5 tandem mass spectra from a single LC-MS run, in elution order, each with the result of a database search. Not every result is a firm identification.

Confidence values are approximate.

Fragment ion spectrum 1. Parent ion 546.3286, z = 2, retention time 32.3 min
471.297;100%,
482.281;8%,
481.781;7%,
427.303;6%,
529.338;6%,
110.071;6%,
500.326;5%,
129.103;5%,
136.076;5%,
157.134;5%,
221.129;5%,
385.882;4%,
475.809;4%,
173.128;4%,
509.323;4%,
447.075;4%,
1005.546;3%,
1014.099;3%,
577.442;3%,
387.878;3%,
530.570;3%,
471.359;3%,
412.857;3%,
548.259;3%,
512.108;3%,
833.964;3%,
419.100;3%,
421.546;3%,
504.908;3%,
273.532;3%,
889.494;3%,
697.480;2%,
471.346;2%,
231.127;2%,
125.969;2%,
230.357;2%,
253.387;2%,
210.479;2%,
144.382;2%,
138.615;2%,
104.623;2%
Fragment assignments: nothing assigned
Likeliest peptide: unassigned

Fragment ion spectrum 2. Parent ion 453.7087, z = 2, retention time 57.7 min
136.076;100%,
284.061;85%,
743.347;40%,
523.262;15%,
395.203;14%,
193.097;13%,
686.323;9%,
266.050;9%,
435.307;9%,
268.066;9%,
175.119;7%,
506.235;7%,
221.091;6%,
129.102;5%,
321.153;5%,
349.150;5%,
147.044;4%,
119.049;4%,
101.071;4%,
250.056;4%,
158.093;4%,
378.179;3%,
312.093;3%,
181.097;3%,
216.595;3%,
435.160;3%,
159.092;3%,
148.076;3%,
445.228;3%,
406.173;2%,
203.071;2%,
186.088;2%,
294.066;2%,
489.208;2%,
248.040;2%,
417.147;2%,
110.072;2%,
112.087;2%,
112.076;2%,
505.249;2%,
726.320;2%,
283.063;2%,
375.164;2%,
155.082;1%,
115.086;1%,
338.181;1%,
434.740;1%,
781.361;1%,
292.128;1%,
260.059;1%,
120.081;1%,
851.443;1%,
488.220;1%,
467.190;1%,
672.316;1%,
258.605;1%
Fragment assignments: nothing assigned
Likeliest peptide: unknown

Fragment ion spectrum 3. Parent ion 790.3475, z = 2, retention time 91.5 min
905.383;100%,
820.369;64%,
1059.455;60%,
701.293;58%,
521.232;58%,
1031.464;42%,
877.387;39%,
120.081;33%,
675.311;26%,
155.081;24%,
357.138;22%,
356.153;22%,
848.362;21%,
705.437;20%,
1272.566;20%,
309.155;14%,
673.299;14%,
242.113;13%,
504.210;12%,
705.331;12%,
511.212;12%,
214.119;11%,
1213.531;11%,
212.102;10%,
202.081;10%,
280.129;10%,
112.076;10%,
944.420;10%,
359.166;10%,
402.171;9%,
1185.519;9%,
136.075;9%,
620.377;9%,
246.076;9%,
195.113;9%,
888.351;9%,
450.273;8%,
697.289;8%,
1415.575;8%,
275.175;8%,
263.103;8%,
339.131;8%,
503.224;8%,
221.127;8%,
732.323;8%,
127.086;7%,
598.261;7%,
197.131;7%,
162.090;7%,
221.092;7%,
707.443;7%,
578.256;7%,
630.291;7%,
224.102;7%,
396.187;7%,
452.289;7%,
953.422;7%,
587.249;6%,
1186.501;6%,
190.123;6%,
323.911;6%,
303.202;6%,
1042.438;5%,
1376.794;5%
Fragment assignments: nothing assigned
Likeliest peptide: unassigned

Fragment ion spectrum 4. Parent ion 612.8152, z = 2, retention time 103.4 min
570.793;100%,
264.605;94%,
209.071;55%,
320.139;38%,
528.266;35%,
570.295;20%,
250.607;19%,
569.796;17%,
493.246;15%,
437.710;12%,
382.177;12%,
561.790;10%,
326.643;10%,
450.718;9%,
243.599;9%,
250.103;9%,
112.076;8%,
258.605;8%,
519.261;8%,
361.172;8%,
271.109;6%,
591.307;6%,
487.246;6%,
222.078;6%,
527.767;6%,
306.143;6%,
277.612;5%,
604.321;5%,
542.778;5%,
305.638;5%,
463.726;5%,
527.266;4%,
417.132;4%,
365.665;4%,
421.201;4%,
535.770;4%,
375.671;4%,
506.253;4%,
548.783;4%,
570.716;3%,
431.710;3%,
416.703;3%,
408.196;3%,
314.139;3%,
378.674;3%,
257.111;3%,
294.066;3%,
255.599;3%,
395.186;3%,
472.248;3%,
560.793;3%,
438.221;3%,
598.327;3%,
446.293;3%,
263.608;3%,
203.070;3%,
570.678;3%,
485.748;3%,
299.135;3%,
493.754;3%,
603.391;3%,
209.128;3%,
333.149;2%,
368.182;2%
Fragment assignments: nothing assigned
Likeliest peptide: no reliable match

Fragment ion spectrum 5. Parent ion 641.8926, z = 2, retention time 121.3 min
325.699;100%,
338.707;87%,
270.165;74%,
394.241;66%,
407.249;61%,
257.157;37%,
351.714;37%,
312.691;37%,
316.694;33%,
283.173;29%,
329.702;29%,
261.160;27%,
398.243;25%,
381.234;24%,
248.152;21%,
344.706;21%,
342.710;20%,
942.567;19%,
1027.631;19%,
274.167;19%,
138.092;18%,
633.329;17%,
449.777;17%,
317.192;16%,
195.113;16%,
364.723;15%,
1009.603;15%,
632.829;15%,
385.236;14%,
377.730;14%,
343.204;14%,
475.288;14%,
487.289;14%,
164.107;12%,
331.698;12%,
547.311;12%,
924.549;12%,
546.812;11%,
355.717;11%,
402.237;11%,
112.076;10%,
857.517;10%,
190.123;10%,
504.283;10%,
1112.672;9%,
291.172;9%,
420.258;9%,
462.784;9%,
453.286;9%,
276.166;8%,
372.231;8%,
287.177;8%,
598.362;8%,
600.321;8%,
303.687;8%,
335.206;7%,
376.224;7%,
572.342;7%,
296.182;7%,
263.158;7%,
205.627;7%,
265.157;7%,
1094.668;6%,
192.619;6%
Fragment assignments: nothing assigned
Likeliest peptide: unassigned

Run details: Species: Homo sapiens. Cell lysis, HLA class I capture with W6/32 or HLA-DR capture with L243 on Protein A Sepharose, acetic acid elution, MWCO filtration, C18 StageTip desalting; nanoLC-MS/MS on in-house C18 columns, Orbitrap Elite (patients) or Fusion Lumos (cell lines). Sample details: material: peripheral blood mononuclear cells; clinical group: acute myeloid leukemia; extract: HLA-bound peptides (immunoprecipitation). The workflow contained no protease digestion step. Fragmentation was done with HCD.